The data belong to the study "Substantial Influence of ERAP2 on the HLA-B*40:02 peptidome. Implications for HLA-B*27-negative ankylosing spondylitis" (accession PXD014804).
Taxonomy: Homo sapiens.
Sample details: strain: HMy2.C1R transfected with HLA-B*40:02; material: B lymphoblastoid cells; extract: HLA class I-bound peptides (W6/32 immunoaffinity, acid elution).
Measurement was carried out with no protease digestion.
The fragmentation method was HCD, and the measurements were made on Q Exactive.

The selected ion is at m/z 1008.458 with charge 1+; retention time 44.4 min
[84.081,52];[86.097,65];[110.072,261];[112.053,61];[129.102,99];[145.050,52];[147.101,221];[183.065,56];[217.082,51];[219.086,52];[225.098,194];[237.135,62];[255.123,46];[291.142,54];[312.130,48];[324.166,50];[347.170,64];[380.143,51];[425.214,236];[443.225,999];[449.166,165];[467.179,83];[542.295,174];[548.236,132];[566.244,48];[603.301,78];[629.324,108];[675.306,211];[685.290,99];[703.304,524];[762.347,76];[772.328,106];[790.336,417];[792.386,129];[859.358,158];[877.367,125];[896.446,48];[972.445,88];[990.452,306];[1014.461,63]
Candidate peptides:
  SEYSVHSSL: 90%
Formula: C43H65N11O17; Theoretical neutral mass: 1007.4560 Da; Backbone bonds with an ion: 7 of 8; Protein match: Mitotic checkpoint serine/threonine-protein kinase BUB1 (BUB1, O43683); Location: 217-225; Neutral mass: 1007.451 Da; Residues the ladder does not order: S1-E2
What each peak is:
[84.081,52] ?;[86.097,65] immonium L/I;[110.072,261] immonium H;[112.053,61] ?;[129.102,99] ?;[145.050,52] ?;[147.101,221] ?;[183.065,56] ?;[217.082,51] b2;[219.086,52] ?;[225.098,194] int. HS;[237.135,62] int. VH;[255.123,46] ?;[291.142,54] ?;[312.130,48] int. HSS;[324.166,50] int. SVH;[347.170,64] ?;[380.143,51] b3;[425.214,236] y4-H2O;[443.225,999] y4;[449.166,165] b4-H2O;[467.179,83] b4;[542.295,174] y5;[548.236,132] b5-H2O;[566.244,48] b5;[603.301,78] ?;[629.324,108] y6;[675.306,211] a6;[685.290,99] b6-H2O;[703.304,524] b6;[762.347,76] ?;[772.328,106] b7-H2O;[790.336,417] b7;[792.386,129] y7;[859.358,158] b8-H2O;[877.367,125] b8;[896.446,48] ?;[972.445,88] ?;[990.452,306] precursor-H2O;[1014.461,63] ?